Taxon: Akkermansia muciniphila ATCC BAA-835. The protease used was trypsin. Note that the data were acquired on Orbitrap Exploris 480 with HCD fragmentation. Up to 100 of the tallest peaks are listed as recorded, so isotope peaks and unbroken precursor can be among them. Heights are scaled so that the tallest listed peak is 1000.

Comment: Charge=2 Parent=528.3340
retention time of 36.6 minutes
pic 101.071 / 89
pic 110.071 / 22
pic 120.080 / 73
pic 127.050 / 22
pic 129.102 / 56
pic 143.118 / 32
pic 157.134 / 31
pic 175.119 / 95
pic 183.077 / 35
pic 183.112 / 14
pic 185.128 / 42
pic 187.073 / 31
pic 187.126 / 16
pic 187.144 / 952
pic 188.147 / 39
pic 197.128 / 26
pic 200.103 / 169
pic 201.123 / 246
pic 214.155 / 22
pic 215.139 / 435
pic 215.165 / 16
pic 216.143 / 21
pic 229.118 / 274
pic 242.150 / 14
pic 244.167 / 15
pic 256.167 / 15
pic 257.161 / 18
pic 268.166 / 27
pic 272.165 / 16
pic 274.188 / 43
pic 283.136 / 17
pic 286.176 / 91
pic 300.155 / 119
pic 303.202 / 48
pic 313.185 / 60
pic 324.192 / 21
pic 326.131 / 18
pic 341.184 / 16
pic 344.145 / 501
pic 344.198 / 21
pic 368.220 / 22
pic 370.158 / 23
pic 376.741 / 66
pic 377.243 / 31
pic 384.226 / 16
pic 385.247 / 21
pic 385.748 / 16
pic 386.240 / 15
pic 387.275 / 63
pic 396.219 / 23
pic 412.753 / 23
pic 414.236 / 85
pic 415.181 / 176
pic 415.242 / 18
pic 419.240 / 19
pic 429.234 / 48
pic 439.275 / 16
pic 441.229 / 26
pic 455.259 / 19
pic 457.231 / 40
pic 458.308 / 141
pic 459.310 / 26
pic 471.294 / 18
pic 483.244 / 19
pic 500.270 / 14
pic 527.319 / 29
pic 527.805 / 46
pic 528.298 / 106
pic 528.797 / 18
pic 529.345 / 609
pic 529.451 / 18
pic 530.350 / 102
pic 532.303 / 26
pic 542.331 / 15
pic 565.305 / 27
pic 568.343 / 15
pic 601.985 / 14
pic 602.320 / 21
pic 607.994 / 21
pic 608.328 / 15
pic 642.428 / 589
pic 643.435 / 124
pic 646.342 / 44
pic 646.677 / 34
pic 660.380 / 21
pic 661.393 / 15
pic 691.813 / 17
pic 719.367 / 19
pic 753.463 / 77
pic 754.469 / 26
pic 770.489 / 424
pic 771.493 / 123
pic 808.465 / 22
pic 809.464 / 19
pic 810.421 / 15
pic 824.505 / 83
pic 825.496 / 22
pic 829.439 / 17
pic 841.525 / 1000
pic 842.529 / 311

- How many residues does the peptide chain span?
  It contains 10 residues.

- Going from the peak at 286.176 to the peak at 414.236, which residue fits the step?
  They sit 128.060 apart, and that matches glutamine (Q) (residue mass 128.059).

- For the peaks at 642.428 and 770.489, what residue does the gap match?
  The distance between the peaks is 128.061, which fits the residue mass of glutamine (Q), 128.059.

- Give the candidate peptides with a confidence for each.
  TLAQIAALVR [0.99]

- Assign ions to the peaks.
  y8 (841.525), a2 (187.144), y6 (642.428), b2 (215.139), y7 (770.489), y8 isotope (842.529), internal AQ (200.103), y4 (458.308), y6 isotope (643.435), y7 isotope (771.493), y1 (175.119), b3 (286.176), imm Q (101.071), b4 (414.236), y8-NH3 (824.505), y7-NH3 (753.463), y3 (387.275), internal LAQ (313.185), y2 (274.188), internal LA (185.128), a2 isotope (188.147), internal LA-CO (157.134), b3-H2O (268.166), y4 isotope (459.310), y7-NH3 isotope (754.469), b2-H2O (197.128), b4-H2O (396.219), y8-NH3^2 (412.753), internal QI-CO (214.155), b2 isotope (216.143), b4 isotope (415.242), y2-NH3 (257.161), internal AQIA (384.226), internal IAA (256.167), a4 (386.240), internal QI (242.150)

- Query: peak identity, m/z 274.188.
  The m/z 274.188 peak is y2, meaning the last 2 residues (VR), charge 1+.

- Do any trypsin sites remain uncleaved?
  Missed cleavages: none.

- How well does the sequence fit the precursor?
  Expected m/z 528.3322; deviation +3.4 ppm.